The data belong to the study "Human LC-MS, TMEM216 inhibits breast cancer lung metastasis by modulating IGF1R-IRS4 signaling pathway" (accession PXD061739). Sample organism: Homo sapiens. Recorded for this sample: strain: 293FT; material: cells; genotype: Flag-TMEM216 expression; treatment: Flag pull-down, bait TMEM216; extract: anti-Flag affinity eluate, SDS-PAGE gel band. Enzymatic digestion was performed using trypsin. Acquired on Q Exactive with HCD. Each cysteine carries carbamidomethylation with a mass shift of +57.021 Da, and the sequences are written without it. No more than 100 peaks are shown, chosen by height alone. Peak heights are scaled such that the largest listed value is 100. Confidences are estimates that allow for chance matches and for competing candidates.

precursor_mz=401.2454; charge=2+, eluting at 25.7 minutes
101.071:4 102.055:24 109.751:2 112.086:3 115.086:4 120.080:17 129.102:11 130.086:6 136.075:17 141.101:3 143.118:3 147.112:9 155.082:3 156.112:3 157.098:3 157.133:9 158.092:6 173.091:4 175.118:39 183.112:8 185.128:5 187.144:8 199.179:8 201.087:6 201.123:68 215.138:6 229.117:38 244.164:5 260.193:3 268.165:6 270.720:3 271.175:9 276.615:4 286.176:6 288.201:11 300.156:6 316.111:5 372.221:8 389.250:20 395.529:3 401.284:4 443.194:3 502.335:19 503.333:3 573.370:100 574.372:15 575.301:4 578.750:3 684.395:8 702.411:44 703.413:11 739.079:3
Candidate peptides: {"VEALTLR": 0.99}
PTMs: none | Chemical formula: C35H64N10O11 | Mass error: +0.8 ppm | Share of listed intensity explained: 77% | Bond coverage: 6 of 6
Peak assignments:
m/z 102.055: imm(E)
m/z 112.086: imm(R-NH3)
m/z 157.133: int AL-CO
m/z 158.092: y1-NH3
m/z 173.091: int EA-CO
m/z 175.118: y1
m/z 185.128: int AL
m/z 187.144: int LT-CO
m/z 201.087: int EA
m/z 201.123: a2
m/z 215.138: int LT
m/z 229.117: b2
m/z 268.165: int ALT-H2O
m/z 271.175: y2-NH3
m/z 286.176: int ALT
m/z 288.201: y2
m/z 300.156: b3
m/z 372.221: y3-NH3
m/z 389.250: y3
m/z 502.335: y4
m/z 573.370: y5
m/z 574.372: y5 M+1
m/z 684.395: y6-H2O
m/z 702.411: y6
m/z 703.413: y6 M+1